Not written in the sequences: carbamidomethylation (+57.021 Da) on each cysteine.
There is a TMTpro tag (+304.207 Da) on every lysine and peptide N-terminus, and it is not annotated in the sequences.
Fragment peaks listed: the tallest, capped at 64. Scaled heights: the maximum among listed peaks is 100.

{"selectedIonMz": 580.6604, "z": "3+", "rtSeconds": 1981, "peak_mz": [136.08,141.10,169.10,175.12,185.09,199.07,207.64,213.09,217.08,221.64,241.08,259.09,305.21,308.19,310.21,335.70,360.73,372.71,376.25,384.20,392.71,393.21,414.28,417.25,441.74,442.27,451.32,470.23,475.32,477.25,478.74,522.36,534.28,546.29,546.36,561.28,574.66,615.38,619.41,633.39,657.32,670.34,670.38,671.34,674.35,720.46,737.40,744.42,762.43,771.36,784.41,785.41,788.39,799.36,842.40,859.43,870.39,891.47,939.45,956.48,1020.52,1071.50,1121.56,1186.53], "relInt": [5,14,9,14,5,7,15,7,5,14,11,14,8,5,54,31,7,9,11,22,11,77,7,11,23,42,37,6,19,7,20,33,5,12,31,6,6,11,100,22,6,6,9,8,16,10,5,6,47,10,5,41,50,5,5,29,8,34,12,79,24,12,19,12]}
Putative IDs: {"AVASEEETPAK": "99%"}
PTMs: only the fixed ones | Monoisotopic mass: 1738.9598 Da | Matched intensity: 46% | Cleavages seen: 10 of 10 | From protein: Neurofilament heavy polypeptide (Nefh, P19246) | Organism: Mus musculus | Precursor neutral mass: 1738.959 Da
Ion assignments: [(451.32, "y1"), (522.36, "y2"), (619.41, "y3"), (310.21, "y3^2"), (720.46, "y4"), (360.73, "y4^2"), (376.25, "b1"), (475.32, "b2"), (546.36, "b3"), (633.39, "b4"), (762.43, "b5"), (891.47, "b6"), (1020.52, "b7"), (1121.56, "b8"), (674.35, "y10-NH3^2"), (615.38, "b4-H2O"), (744.42, "b5-H2O"), (574.66, "precursor-H2O^3"), (141.10, "int(PA-CO)"), (169.10, "int(PA)"), (199.07, "int(SE-H2O)"), (217.08, "int(SE)"), (241.08, "int(EE-H2O)"), (259.09, "int(EE)"), (305.21, "intact tag")]

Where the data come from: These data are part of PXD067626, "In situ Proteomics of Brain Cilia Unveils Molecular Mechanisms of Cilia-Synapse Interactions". organism=Mus musculus. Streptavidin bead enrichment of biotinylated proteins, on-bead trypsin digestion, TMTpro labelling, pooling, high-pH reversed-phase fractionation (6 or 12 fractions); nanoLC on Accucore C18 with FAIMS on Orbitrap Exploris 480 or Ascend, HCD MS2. Conditions of this sample: extract: streptavidin-enriched biotinylated proteins; fraction: fraction 1. The proteins were cleaved with trypsin. Fragmentation mode: HCD.